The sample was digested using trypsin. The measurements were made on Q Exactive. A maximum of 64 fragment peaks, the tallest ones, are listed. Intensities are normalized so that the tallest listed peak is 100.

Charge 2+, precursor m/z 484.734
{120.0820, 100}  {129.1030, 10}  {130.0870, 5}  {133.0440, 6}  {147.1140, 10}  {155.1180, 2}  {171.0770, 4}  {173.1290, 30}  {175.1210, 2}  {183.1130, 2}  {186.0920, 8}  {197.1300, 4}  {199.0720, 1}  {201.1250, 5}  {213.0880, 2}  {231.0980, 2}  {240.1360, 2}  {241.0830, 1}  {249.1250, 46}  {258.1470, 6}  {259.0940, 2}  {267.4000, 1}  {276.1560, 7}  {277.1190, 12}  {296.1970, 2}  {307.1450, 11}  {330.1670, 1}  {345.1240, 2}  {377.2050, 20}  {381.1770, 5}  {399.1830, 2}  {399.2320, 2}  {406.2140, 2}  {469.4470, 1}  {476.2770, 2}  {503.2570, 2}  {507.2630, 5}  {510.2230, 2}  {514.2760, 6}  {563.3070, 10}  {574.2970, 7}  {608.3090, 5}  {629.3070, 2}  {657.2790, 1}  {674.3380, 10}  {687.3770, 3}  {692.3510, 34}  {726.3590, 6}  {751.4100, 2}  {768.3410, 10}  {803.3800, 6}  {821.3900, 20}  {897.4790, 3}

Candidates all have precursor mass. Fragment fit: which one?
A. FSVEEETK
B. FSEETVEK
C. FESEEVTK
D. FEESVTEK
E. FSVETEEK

FEESVTEK, candidate D. Compare the matched b and y ions: 3 for A, 4 for B, 5 for C, 8 for D and 3 for E.

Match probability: 0.99
Peak assignments: {"y1": 147.11, "y2": 276.16, "y3": 377.21, "y4": 476.28, "y5": 563.31, "y6": 692.35, "y7": 821.39, "b2": 277.12, "y1-18": 129.10, "y1-17": 130.09, "y2-18": 258.15, "y6-18": 674.34, "y7-18": 803.38, "a2": 249.13, "int. VT-28": 173.13, "int. VT-18": 183.11, "int. VT": 201.13, "int. TE-18": 213.09, "int. TE": 231.10, "int. EE-18": 241.08, "int. EE": 259.09, "int. VTE": 330.17, "imm(F)": 120.08}